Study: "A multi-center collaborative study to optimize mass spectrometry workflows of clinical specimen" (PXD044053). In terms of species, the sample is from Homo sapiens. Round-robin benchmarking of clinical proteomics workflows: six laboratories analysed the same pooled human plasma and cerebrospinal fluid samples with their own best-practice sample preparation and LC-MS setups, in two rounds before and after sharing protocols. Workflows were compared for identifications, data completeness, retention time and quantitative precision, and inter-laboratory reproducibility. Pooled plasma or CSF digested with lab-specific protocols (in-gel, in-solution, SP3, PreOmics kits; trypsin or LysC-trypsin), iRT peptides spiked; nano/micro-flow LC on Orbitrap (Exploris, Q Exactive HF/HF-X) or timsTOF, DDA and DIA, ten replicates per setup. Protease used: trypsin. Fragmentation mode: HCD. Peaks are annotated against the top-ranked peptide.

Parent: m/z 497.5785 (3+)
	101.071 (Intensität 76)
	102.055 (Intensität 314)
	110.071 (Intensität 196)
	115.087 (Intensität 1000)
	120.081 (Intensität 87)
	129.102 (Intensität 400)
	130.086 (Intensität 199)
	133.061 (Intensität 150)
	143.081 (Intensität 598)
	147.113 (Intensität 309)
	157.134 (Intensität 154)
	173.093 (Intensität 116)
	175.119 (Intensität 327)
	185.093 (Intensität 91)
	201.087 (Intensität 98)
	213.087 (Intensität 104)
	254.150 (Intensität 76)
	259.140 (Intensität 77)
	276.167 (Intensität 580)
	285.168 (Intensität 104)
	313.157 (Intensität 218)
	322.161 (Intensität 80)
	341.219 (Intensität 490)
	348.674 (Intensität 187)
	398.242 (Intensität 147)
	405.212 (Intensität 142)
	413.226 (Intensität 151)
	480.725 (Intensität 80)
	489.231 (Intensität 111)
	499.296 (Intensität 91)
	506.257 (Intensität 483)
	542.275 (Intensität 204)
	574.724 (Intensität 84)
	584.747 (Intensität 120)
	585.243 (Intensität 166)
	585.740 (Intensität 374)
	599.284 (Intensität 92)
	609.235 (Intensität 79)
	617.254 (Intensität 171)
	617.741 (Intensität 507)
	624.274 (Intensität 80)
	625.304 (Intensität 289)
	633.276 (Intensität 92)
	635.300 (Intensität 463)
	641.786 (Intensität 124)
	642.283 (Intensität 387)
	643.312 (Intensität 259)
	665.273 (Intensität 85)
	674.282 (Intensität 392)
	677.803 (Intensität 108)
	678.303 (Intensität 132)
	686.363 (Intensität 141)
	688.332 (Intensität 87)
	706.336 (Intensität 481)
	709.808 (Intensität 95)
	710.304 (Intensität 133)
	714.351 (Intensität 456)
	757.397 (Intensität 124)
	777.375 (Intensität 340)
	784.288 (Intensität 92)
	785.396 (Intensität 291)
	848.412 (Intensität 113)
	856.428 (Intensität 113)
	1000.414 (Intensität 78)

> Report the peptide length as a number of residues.
Residue count: 13.

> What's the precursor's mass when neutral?
1489.714 Da = 3 × (m/z − 1.00728).

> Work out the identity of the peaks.
y1 (175.119), y2 (276.167), y3 (405.212), y4 (506.257), y5 (635.300), y6 (706.336), y7 (777.375), y8 (848.412), b2 (285.168), b3 (413.226), b4 (542.275), b5 (643.312), b5 2+ (322.161), b6 (714.351), b7 (785.396), b8 (856.428), y2-NH3 (259.140), y4-NH3 (489.231), y6-H2O (688.332), b5-H2O (625.304), b5-H2O 2+ (313.157), b6-H2O 2+ (348.674), b11-H2O 2+ (599.284), a6 (686.363), a7 (757.397), int(AA-CO) (115.087), int(AA) (143.081), int(TA) (173.093), int(AE) (201.087), imm. Q (101.071), imm. E (102.055)

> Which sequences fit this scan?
{"RQQETAAAETETR": "99%"}

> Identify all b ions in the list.
b2, b3, b4, b5, b6, b7 and b8.

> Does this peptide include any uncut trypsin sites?
1 missed, following R1.